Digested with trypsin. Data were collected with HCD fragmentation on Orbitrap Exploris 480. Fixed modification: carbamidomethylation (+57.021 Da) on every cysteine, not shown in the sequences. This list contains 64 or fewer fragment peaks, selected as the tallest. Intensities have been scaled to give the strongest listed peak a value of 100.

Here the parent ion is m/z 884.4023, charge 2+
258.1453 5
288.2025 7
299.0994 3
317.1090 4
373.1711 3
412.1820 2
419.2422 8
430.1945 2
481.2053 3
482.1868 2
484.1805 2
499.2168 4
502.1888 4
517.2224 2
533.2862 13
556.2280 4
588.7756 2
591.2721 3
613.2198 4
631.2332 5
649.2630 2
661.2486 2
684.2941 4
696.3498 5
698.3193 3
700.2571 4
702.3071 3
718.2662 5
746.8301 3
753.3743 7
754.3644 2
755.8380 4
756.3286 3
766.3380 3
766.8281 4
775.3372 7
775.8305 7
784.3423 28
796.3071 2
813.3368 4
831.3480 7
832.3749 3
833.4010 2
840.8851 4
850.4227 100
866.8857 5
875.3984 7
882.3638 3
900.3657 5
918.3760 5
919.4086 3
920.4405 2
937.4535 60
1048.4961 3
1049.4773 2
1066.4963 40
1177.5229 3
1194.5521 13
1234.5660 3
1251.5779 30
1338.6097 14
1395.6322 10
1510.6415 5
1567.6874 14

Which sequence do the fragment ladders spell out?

Precursor m/z 884.4023, charge 2+, neutral mass 1766.790 Da.

y ladder, starting at 19.018 for water plus a proton, read from the C-terminus:
y2 288.2025: +269.1847 = perhaps L/I + R (order unknown)
y3 419.2422: +131.0397 = M
y4 533.2862: +114.0440 = N
y5 696.3498: +163.0636 = Y
y6 753.3743: +57.0245 = G
y7 850.4227: +97.0484 = P
y8 937.4535: +87.0308 = S
y9 1066.4963: +129.0428 = E
y10 1194.5521: +128.0558 = Q
y11 1251.5779: +57.0258 = G
y12 1338.6097: +87.0318 = S
y13 1395.6322: +57.0225 = G
y15 1567.6874: +172.0552 = perhaps D + G (order unknown)
The whole peptide (MH+) lies 200.11 above the last y ion, matching perhaps L/I + S, or T + V (order unknown)

b ions read from the N-terminal end; the starting point is a proton (1.007):
b? 258.1453: +257.1380 = perhaps E + K, or R + T (order unknown)
b? 373.1711: +115.0258 = a gap consistent with D
b? 430.1945: +57.0234 = G
b? 517.2224: +87.0279 = S
b? 702.3071: +185.0847 = perhaps A + N, or G + Q (order unknown)
b? 831.3480: +129.0409 = E
b? 918.3760: +87.0280 = S

Given the precursor mass, the b ion at 258.1453 and the y ion at 1567.6874 break bonds that are 57.03 apart: G

That gives (200.11 Da)G(115.0258 Da)GSGQESPGYNM(269.1847 Da); these steps do not settle the rest.

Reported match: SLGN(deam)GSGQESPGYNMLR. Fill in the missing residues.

SL weighs 200.116, for the gap of 200.11.
N(deam) weighs 115.027, for the gap of 115.0258.
LR weighs 269.185, for the gap of 269.1847.
The peptide's calculated mass is 1766.789 Da.

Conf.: high, 99%
Explained peaks: b3 at 258.1453; y2 at 288.2025; GN(deam)GS internal at 317.1090; b4 at 373.1711; b5-H2O at 412.1820; y3 at 419.2422; b5 at 430.1945; b6-H2O at 499.2168; b6 at 517.2224; y4 at 533.2862; y10-H2O++ at 588.7756; b8-H2O at 684.2941; y5 at 696.3498; y13++ at 698.3193; b8 at 702.3071; y14-H2O++ at 746.8301; y6 at 753.3743; y14++ at 755.8380; y15-H2O++ at 775.3372; y15-NH3++ at 775.8305; y15++ at 784.3423; b9-H2O at 813.3368; b9 at 831.3480; y16-NH3++ at 832.3749; y7-NH3 at 833.4010; y16++ at 840.8851; y7 at 850.4227; p-H2O++ at 875.3984; b10-H2O at 900.3657; b10 at 918.3760; y8 at 937.4535; y9-H2O at 1048.4961; y9-NH3 at 1049.4773; y9 at 1066.4963; y10-NH3 at 1177.5229; y10 at 1194.5521; y11 at 1251.5779; y12 at 1338.6097; y13 at 1395.6322; y15 at 1567.6874